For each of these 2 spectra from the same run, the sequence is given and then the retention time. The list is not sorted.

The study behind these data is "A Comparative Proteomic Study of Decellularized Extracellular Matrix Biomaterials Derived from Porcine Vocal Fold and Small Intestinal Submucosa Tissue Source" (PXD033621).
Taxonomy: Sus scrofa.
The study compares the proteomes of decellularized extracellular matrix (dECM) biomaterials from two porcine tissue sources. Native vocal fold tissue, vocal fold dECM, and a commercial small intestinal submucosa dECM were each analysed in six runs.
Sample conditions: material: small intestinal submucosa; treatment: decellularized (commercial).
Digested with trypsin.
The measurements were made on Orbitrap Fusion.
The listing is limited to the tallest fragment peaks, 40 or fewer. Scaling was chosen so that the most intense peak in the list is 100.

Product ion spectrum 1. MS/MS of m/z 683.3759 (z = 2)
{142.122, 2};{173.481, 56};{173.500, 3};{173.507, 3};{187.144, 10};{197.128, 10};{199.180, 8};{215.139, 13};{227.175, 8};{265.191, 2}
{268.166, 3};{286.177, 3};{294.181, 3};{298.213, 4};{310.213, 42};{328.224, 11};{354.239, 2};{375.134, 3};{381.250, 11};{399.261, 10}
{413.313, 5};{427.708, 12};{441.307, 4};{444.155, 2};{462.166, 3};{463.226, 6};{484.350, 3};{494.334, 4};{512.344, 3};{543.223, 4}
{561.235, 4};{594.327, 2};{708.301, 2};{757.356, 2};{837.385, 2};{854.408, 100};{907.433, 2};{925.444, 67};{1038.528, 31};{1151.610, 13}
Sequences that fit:
* LTLLAPM(diox)NSVFK 0.85
Annotated peaks: 294.18 y2 +FK; 594.33 y5 +NSV; 757.36 y6 +M(diox); 854.41 y7 +P; 427.71 y7++; 925.44 y8 +A; 463.23 y8++; 1038.53 y9 +L; 1151.61 y10 +L; 215.14 b2 +LT; 328.22 b3 +L; 441.31 b4 +L; 512.34 b5 +A; 837.39 y7-NH3; 907.43 y8-H2O; 197.13 b2-H2O; 310.21 b3-H2O; 494.33 b5-H2O; 187.14 a2; 413.31 a4; 484.35 a5; 199.18 internal-LL-CO; 227.18 internal-LL; 298.21 internal-LLA; 375.13 internal-PM(diox)N; 399.26 internal-TLLA; 462.17 internal-PM(diox)NS; 561.24 internal-PM(diox)NSV; 708.30 internal-PM(diox)NSVF
Recorded at 87.2 min

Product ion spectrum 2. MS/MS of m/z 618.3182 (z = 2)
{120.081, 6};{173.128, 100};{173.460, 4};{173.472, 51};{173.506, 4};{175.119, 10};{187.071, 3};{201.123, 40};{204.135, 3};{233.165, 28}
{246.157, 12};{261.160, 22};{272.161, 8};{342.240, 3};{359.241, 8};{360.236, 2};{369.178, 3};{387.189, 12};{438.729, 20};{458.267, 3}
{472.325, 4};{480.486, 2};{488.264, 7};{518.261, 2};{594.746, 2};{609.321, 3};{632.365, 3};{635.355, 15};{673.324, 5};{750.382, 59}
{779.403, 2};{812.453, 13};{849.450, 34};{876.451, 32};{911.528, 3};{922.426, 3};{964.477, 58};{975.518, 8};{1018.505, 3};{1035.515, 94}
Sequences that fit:
* SLADVDM(diox)ILAR 0.90
Annotated peaks: 175.12 y1 +R; 246.16 y2 +A; 359.24 y3 +L; 472.33 y4 +I; 635.36 y5 +M(diox); 750.38 y6 +D; 849.45 y7 +V; 964.48 y8 +D; 1035.52 y9 +A; 518.26 y9++; 201.12 b2 +SL; 272.16 b3 +A; 387.19 b4 +D; 369.18 b4-H2O; 173.13 a2; 187.07 internal-AD
Recorded at 82.8 min